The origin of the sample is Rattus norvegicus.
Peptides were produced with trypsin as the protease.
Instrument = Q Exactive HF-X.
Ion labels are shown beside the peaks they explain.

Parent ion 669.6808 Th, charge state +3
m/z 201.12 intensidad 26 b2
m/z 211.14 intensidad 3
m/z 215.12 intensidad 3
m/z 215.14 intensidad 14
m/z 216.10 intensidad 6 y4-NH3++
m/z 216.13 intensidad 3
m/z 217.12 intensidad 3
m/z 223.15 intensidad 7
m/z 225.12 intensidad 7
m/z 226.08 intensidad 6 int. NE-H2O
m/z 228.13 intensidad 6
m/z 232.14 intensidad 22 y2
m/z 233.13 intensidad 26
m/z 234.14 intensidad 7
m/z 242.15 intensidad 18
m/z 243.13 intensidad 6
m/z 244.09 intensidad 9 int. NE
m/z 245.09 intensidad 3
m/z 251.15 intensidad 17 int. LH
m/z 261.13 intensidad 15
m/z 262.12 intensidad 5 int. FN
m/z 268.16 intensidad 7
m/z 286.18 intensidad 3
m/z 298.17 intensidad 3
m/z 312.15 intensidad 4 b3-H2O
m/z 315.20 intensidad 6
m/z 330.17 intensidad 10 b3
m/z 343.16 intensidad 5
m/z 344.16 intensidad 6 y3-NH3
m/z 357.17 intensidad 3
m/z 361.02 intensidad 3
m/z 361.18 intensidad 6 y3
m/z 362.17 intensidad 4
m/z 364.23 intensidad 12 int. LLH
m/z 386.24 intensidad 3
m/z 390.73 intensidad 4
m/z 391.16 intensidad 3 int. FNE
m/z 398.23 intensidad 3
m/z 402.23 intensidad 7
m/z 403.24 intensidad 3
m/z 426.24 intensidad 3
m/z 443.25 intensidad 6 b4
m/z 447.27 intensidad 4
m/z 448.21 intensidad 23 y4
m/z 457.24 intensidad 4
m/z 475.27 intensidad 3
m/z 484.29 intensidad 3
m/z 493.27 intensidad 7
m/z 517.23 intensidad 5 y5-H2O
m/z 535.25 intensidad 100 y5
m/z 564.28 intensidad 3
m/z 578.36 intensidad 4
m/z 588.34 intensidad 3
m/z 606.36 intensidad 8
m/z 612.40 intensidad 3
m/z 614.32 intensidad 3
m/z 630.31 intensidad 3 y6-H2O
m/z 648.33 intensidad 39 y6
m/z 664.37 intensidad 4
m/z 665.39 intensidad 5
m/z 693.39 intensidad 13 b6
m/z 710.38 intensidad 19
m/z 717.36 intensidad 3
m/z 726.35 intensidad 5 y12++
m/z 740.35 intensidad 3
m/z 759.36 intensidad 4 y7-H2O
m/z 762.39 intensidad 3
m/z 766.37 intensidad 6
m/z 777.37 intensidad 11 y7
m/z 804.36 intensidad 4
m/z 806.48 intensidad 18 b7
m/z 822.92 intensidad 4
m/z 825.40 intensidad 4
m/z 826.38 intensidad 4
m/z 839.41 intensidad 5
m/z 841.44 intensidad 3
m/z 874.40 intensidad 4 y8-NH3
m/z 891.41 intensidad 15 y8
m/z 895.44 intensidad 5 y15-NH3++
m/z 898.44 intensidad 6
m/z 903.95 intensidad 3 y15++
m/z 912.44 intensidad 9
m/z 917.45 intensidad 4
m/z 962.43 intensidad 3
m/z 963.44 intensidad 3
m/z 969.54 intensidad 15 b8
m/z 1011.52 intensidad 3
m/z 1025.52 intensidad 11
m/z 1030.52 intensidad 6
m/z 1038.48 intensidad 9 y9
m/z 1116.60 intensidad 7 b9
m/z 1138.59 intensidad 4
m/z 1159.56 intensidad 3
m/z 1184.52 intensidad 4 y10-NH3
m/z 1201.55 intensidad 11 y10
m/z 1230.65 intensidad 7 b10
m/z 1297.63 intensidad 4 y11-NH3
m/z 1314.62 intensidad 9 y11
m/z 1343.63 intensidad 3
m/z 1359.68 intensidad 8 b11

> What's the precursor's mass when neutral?
In daltons, 2006.021, from (m/z − 1.00728) × 3.

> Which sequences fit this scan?
SLELLHLYFNELSSEGR
Estimated probability: 0.99